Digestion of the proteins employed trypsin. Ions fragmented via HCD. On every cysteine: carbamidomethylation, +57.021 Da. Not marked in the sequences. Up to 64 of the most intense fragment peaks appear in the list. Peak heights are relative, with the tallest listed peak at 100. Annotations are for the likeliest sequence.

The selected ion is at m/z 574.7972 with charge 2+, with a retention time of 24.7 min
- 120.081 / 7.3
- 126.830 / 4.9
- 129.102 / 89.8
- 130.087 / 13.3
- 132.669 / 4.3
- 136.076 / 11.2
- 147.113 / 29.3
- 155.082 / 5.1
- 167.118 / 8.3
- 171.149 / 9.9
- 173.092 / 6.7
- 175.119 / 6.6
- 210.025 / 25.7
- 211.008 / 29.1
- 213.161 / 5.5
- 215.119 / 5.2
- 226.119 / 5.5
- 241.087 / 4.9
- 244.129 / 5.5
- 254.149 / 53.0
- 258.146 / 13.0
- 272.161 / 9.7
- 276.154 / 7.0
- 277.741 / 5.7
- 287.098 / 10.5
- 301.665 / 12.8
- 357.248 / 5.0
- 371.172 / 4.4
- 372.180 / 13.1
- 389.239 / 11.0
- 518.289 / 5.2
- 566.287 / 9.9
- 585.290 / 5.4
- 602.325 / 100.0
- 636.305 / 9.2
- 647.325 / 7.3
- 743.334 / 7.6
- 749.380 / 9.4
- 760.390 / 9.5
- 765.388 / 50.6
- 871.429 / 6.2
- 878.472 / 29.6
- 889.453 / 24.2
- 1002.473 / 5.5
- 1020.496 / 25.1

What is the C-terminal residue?
Residue: lysine (K).

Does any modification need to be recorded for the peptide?
Negative.

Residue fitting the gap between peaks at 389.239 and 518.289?
That is a gap of 129.050, so it matches glutamate (E) (residue mass 129.043).

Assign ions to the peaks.
y1-H2O = 129.10, y1 = 147.11, y8 = 1020.50, y7 = 889.45, y1-NH3 = 130.09, y2-H2O = 258.15, y3 = 389.24, p-NH3 2+ = 566.29, b6-NH3 = 743.33, y5 = 647.33, y2 = 276.15, y7-H2O = 871.43, b8 = 1002.47, y4 = 518.29, b3-H2O = 371.17

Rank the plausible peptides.
KMELEELEK (confidence 99%)
Likely also present: ATVLYPATTGR, 2+, precursor 575.32. Ions: b2 = 173.09, y1 = 175.12, b3 = 272.16, y6 = 602.33, y7 = 765.39, y8 = 878.47